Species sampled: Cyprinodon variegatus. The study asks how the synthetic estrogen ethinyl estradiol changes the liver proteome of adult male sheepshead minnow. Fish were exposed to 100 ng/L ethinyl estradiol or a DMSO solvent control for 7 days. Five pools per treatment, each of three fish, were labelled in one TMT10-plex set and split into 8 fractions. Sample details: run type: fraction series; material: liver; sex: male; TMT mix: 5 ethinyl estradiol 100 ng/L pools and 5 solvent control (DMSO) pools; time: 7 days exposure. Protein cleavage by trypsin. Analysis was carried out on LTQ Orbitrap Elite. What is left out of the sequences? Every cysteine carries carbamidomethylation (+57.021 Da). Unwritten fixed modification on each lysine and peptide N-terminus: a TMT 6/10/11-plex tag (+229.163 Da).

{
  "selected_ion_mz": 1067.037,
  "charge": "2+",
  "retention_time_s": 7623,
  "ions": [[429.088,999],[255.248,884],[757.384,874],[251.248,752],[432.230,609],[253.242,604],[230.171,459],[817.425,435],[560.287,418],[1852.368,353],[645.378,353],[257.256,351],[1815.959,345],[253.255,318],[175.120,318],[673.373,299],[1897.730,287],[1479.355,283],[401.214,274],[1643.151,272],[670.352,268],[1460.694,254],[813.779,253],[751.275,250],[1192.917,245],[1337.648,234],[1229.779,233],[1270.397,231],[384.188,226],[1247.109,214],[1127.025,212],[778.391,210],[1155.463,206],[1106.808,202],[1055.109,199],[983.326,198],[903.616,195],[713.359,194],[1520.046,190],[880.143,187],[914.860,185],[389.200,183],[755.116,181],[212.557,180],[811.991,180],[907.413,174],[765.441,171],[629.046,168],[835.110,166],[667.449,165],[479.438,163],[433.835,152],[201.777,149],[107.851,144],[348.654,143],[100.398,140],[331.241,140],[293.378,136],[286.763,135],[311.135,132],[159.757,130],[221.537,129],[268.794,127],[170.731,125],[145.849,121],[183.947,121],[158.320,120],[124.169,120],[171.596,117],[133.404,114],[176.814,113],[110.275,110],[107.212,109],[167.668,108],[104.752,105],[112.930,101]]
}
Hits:
#1 SDAGLSGPFSLDSPATPER | 90%
Modifications: only the fixed ones
Observed mass: 2132.059 Da
Residues whose order the peaks leave open: S1-D2, A3-G4, S6-G7, P8-D12, P14-T16, P17-E18
Peak identities:
757.384 y7+
432.230 b2+
230.171 cleaved tag
817.425 b7+
560.287 b4+
645.378 a5+
175.120 y1+
673.373 b5+
401.214 y3+
670.352 y6+
1460.694 y14+
384.188 y3-NH3+
778.391 y15-H2O++